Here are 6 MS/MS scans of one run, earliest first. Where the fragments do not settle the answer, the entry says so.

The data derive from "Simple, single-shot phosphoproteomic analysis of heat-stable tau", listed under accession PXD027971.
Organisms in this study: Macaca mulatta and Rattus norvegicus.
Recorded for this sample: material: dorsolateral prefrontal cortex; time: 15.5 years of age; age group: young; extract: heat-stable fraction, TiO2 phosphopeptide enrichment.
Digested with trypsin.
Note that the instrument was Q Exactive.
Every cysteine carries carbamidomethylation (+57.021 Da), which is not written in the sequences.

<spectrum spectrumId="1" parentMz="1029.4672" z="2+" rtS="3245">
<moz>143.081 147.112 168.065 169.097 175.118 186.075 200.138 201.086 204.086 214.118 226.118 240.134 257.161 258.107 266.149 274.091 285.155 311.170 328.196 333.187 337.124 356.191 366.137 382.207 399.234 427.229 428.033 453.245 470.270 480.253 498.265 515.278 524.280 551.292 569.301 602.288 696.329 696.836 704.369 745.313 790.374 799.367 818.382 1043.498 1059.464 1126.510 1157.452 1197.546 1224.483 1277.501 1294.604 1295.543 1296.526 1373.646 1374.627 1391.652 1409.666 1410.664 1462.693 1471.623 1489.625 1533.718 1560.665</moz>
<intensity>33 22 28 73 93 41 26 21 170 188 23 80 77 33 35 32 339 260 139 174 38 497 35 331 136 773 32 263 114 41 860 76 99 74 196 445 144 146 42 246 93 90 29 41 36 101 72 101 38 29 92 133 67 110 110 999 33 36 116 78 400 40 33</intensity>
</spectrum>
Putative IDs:
#1 AAAAAAAAPPAPTEGAS(+79.97)PGDSAR	99%
Mods: phosphorylation on S17
Bonds covered: 11 of 22
Source protein: Caskin-1 (CASKIN1, F6QHA2)
Marked peaks: y1 = 175.118, y3 = 333.187, y6 = 602.288, y12 = 1224.483, y15 = 1489.625, y15^2+ = 745.313, y16 = 1560.665, b2 = 143.081, b3 = 214.118, b4 = 285.155, b5 = 356.191, b6 = 427.229, b7 = 498.265, b8 = 569.301, y9-98 = 799.367, y12-98 = 1126.510, y13-98 = 1197.546, y13-18 = 1277.501, y14-98 = 1294.604, y15-98 = 1391.652, y15-18 = 1471.623, y15-98^2+ = 696.329, y16-98 = 1462.693, y17-98 = 1533.718, b7-18 = 480.253, b8-18 = 551.292, a4 = 257.161, a5 = 328.196, a6 = 399.234, a7 = 470.270, AP internal = 169.097, AAP internal = 240.134, EGA internal = 258.107, APP internal = 266.149, AAAP internal = 311.170, y15-98^2+ 13C = 696.836

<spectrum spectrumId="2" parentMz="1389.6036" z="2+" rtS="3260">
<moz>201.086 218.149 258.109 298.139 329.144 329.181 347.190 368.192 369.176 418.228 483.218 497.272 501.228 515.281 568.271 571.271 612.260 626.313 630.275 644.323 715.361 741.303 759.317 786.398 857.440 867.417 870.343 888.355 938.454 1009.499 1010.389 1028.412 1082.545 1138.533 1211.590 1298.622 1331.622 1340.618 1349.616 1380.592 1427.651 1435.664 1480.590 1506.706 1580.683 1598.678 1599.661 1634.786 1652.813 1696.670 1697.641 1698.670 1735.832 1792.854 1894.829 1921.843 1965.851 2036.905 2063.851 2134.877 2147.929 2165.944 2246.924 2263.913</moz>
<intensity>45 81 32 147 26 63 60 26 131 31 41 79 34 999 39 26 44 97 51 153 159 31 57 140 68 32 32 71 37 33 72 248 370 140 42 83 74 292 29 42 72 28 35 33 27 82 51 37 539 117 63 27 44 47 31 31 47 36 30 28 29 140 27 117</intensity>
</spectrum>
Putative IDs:
#1 AEGAATEEEGT(+79.97)PKESEPQAAAEPAEAK	99%
Mods: phosphorylation on T11
Bonds covered: 20 of 26
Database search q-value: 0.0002
Marked peaks: y2 = 218.149, y3 = 347.190, y4 = 418.228, y5 = 515.281, y6 = 644.323, y7 = 715.361, y8 = 786.398, y9 = 857.440, y11 = 1082.545, y12 = 1211.590, y13 = 1298.622, y14 = 1427.651, y16 = 1652.813, b2 = 201.086, b3 = 258.109, b4 = 329.144, b6 = 501.228, b7 = 630.275, b8 = 759.317, b9 = 888.355, b14 = 1480.590, b16 = 1696.670, b20 = 2063.851, b21 = 2134.877, b22 = 2263.913, y3-18 = 329.181, y5-18 = 497.272, y6-18 = 626.313, y16-18 = 1634.786, y17-98 = 1735.832, y18-98 = 1792.854, b6-18 = 483.218, b7-18 = 612.260, b8-18 = 741.303, b9-18 = 870.343, b11-98 = 1028.412, b16-98 = 1598.678, b19-98 = 1894.829, b20-98 = 1965.851, b21-98 = 2036.905, b22-98 = 2165.944, parent-98^2+ = 1340.618, parent-18^2+ = 1380.592, AEP internal = 298.139, PQAA internal = 368.192, AAEP internal = 369.176, PQAAAE internal = 568.271, PKESE internal = 571.271

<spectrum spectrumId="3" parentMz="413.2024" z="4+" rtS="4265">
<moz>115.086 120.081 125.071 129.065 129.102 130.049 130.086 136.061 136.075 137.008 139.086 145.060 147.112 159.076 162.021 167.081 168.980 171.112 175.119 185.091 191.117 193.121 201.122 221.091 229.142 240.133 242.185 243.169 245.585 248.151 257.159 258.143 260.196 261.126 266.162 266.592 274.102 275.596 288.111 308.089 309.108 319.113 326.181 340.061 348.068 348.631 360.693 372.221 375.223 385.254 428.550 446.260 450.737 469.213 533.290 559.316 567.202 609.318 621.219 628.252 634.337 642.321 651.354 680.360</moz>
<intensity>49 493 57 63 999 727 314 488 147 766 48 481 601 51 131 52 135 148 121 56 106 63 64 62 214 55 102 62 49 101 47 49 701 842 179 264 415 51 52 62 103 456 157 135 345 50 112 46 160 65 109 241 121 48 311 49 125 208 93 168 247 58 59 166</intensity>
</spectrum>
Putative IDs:
#1 HKGAEKS(+79.97)PTTSADLK	95%
#2 HKGAEKSPT(+79.97)TSADLK	5%
Too few site-determining ions to place the modification firmly.
Mods: phosphorylation on S7
Bonds covered: 8 of 14
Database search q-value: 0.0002
Marked peaks under the best match: y1 = 147.112, y2 = 260.196, y3 = 375.223, y4 = 446.260, y5 = 533.290, y6 = 634.337, b2 = 266.162, b6 = 651.354, b6^2+ = 326.181, y1-18 = 129.102, y1-17 = 130.086, y2-18 = 242.185, y2-17 = 243.169, y5-18^2+ = 258.143, b2-18 = 248.151, b2-17^2+ = 125.071, b7-98^2+ = 360.693, KGA internal = 257.159, SAD internal = 274.102

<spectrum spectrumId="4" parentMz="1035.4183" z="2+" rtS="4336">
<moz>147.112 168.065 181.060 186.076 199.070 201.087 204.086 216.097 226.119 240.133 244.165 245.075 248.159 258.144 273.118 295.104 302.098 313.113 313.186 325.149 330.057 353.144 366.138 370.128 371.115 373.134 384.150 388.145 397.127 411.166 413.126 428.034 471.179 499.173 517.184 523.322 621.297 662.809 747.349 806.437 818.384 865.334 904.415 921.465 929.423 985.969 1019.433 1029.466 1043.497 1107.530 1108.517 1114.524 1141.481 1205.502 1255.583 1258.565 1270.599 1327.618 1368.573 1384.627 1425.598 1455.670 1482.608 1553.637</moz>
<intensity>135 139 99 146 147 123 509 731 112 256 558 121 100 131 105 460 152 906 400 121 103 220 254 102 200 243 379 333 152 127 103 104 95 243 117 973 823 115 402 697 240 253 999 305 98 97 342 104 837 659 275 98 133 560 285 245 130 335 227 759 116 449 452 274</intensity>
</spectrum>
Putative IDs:
#1 SQGDEAGGYGEDGPEPLS(+79.97)PK	99%
Mods: phosphorylation on S18
Bonds covered: 14 of 19
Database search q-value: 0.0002
Source protein: Opioid growth factor receptor (OGFR, F7BWX8)
Marked peaks: y1 = 147.112, y2 = 244.165, y3 = 411.166, y5 = 621.297, y8 = 904.415, y9 = 1019.433, y11 = 1205.502, y12 = 1368.573, y13 = 1425.598, y14 = 1482.608, y15 = 1553.637, b2 = 216.097, b3 = 273.118, b4 = 388.145, b5 = 517.184, b9 = 865.334, y3-98 = 313.186, y5-98 = 523.322, y8-98 = 806.437, y9-98 = 921.465, y11-98 = 1107.530, y12-98 = 1270.599, y13-98 = 1327.618, y14-98 = 1384.627, y15-98 = 1455.670, b2-17 = 199.070, b4-17 = 371.115, b5-18 = 499.173, EA internal = 201.087, DE internal = 245.075, GDE internal = 302.098, GDEA internal = 373.134

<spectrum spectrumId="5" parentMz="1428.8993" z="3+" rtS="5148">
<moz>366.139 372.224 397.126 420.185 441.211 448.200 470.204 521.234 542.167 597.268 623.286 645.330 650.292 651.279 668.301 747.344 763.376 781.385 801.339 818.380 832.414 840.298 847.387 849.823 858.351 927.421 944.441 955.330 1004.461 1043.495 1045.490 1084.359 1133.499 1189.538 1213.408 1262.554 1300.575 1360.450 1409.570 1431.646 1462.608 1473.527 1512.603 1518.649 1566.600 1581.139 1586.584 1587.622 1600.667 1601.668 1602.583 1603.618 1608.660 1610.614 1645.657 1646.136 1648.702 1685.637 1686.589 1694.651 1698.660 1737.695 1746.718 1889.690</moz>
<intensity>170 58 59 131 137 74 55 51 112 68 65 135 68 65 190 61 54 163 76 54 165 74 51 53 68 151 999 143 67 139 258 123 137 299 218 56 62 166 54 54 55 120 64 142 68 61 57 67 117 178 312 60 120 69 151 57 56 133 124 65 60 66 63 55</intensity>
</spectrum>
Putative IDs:
#1 DLHDDDEDEEM(+15.99)LETADGESMNTEESNQGSTPSDQQQNK	90%
Mods: oxidation on M11
Bonds covered: 15 of 37
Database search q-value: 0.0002
Source protein: Protein phosphatase 1 regulatory inhibitor subunit 2 (PPP1R2, F6T1H7)
Marked peaks: y5 = 645.330, y7 = 847.387, y8 = 944.441, y9 = 1045.490, y11 = 1189.538, y13 = 1431.646, y14 = 1518.649, b7 = 840.298, b8 = 955.330, b9 = 1084.359, b10 = 1213.408, b11 = 1360.450, b12 = 1473.527, b13 = 1602.583, b16 = 1889.690, y8-17 = 927.421, y12-17 = 1300.575, y12-18^2+ = 650.292

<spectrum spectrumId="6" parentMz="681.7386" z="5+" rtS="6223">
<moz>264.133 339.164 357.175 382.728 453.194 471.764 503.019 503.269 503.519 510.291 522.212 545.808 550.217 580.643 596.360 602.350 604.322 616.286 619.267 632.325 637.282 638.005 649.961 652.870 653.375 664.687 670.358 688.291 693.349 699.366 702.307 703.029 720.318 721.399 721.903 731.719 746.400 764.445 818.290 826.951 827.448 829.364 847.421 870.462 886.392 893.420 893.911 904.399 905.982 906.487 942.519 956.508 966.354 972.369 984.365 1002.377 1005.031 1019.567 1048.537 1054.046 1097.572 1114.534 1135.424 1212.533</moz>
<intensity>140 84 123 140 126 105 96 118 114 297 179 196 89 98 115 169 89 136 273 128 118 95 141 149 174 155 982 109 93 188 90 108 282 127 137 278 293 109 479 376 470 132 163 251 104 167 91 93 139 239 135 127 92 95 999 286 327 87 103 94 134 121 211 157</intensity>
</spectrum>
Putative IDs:
#1 T(+79.97)PSPPEEPSPLPSPTASPNHTLAPASPAPARPR	65%
#2 TPS(+79.97)PPEEPSPLPSPTASPNHTLAPASPAPARPR	35%
Too few site-determining ions to place the modification firmly.
Marked peaks under the best match: y5 = 596.360, y7 = 764.445, y7^2+ = 382.728, y10 = 1019.567, y10^2+ = 510.291, y11^2+ = 545.808, y12^2+ = 602.350, y13^2+ = 652.870, y14^2+ = 721.399, y16^2+ = 826.951, y17^2+ = 870.462, y17^3+ = 580.643, y18^2+ = 905.982, y18^3+ = 604.322, y19^2+ = 956.508, y19^3+ = 638.005, y20^2+ = 1005.031, y20^3+ = 670.358, y21^2+ = 1048.537, y21^3+ = 699.366, y22^3+ = 731.719, b7 = 818.290, b9 = 1002.377, b7-98 = 720.318, b9-98 = 904.399, b9-18 = 984.365, b11-98 = 1114.534, SPTA internal = 357.175, PPEE internal = 453.194, PSPPEE internal = 637.282, y13^2+ 13C = 653.375, y14^2+ 13C = 721.903, y16^2+ 13C = 827.448, y18^2+ 13C = 906.487